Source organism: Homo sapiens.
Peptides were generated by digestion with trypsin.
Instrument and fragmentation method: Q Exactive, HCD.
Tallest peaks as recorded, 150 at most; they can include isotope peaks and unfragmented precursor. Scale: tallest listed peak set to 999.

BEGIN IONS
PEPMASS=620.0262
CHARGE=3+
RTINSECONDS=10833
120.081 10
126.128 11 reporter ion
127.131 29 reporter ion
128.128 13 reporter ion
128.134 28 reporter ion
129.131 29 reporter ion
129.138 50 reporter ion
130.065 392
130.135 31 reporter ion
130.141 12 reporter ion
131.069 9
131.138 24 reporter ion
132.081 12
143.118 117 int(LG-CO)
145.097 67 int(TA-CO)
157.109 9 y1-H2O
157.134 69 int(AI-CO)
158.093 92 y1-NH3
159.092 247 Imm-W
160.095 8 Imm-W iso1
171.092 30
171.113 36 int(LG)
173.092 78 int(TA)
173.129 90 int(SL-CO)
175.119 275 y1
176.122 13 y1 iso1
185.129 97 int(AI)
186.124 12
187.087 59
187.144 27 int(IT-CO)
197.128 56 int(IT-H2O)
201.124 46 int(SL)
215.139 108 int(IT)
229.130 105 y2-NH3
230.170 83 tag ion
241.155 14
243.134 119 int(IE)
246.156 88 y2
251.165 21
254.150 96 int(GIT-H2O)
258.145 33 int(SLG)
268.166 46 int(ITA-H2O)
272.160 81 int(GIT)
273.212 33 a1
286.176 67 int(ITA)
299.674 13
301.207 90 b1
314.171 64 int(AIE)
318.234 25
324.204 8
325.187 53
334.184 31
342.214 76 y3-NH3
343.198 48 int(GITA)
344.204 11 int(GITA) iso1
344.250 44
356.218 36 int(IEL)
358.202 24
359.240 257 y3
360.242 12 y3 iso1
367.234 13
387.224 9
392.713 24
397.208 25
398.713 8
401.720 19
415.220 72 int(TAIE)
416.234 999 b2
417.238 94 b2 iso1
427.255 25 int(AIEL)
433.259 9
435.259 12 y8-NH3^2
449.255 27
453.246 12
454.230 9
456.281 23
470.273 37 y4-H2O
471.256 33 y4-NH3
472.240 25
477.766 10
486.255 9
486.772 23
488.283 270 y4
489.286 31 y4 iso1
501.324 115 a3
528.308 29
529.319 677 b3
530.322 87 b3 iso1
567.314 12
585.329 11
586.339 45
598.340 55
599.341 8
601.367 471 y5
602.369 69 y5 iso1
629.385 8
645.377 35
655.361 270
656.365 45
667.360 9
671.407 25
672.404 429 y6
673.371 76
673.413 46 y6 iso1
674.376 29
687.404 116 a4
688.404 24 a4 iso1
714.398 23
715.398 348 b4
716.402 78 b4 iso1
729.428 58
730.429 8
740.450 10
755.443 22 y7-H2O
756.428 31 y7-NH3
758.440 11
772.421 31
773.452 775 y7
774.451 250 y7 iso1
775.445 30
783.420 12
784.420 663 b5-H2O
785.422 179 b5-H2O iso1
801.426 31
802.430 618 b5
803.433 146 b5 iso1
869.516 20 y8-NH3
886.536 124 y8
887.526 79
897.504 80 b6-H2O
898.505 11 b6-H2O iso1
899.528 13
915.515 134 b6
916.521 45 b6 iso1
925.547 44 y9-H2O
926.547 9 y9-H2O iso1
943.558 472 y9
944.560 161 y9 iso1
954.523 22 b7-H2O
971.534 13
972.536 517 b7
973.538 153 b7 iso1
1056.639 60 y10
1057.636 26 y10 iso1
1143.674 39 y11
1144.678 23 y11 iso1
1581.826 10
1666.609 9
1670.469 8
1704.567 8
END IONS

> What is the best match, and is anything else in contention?
[TMT6plex]-ADIWSLGITAIELAR
Probability: 0.99
Other contenders: none in contention

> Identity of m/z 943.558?
The peak at m/z 943.558 is assigned to y9, which represents the last 9 residues (GITAIELAR), charge 1+.

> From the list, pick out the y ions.
y1, y2, y3, y4, y5, y6, y7, y8, y9, y10 and y11.

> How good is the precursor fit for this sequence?
Expected m/z 620.0260; deviation +0.3 ppm.